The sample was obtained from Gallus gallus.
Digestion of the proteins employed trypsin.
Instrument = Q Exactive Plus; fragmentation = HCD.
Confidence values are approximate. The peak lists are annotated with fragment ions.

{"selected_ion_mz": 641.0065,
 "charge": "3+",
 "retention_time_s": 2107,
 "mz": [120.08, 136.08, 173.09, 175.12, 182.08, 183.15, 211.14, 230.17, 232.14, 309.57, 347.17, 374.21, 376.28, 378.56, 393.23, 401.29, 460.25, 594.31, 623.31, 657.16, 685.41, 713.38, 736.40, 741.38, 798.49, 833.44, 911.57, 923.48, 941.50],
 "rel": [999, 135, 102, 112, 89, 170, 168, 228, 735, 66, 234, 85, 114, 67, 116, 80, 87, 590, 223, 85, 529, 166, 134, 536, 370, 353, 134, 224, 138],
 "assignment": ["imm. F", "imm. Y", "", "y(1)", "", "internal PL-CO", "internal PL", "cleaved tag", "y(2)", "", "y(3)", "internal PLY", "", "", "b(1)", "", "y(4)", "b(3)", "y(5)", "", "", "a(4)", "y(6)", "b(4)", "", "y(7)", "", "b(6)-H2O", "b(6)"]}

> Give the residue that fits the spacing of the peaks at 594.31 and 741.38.
A residue mass of 147.07, that of phenylalanine (F), matches the observed gap of 147.07.

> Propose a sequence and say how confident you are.
[TMT6plex]-YSNFISFPLYLN[Deamidated]GR (99%)

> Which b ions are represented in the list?
b1, b3, b4 and b6.

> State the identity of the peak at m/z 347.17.
m/z 347.17 is identified as y(3), representing the last 3 residues (NGR), charge 1+.

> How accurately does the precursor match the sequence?
Since the calculated m/z is 641.0068, the error works out to -0.4 ppm.